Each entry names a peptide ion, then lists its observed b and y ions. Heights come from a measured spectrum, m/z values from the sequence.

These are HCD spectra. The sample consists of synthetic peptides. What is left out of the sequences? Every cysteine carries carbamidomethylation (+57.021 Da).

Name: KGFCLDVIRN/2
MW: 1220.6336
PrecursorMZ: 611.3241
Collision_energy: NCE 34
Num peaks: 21
133.061 9 y1
186.124 23 b2
289.162 19 y2
333.192 23 b3
361.171 1 b6^2
402.246 17 y3
445.232 3 y7^2
493.223 10 b4
501.314 63 y4
518.766 2 y8^2
545.297 24 b9^2
547.277 2 y9^2
606.307 9 b5
616.341 55 y5
721.334 20 b6
729.425 44 y6
820.402 11 b7
889.456 54 y7
933.486 8 b8
1036.524 31 y8
1093.546 100 y9

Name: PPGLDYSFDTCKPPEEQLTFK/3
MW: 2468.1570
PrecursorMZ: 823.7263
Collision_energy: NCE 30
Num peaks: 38
147.113 15 y1
195.113 2 b2
252.134 1 b3
294.181 15 y2
365.218 7 b4
395.229 10 y3
480.245 18 b5
496.258 9 y8^2
508.313 5 y4
544.785 91 y9^2
608.832 6 y10^2
636.372 3 y5
643.309 8 b6
688.848 2 y11^2
691.308 1 b12^2
730.341 12 b7
739.371 6 y12^2
739.835 15 b13^2
765.414 5 y6
852.882 3 b15^2
870.419 2 y14^2
877.409 8 b8
894.457 5 y7
913.935 3 y15^2
917.404 2 b16^2
981.433 5 b17^2
991.509 28 y8
992.436 32 b9
995.467 4 y16^2
1052.980 4 y17^2
1088.562 100 y9
1093.484 10 b10
1138.033 2 y19^2
1186.559 9 y20^2
1216.657 3 y10
1253.514 11 b11
1381.609 17 b12
1477.736 2 y12

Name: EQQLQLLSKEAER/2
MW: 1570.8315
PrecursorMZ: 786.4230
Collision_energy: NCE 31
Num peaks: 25
175.119 23 y1
258.108 35 b2
304.162 6 y2
375.199 22 y3
386.167 43 b3
473.272 1 y8^2
499.251 19 b4
504.241 24 y4
537.301 8 y9^2
593.843 15 y10^2
627.310 12 b5
632.336 24 y5
657.872 45 y11^2
719.368 96 y6
721.902 19 y12^2
740.394 16 b6
832.452 95 y7
853.478 7 b7
945.536 90 y8
1073.595 100 y9
1186.679 57 y10
1197.647 5 b10
1268.684 1 b11
1314.738 28 y11
1397.727 4 b12

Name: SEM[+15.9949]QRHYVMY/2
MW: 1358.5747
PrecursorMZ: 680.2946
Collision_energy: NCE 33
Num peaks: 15
182.081 10 y1
217.082 6 b2
313.122 25 y2
364.117 2 b3
393.172 50 b6^2
474.703 100 b7^2
524.237 77 b8^2
572.257 3 y8^2
589.758 21 b9^2
785.336 46 b6
868.413 5 y6
948.399 18 b7
996.472 5 y7
1047.468 18 b8
1143.507 3 y8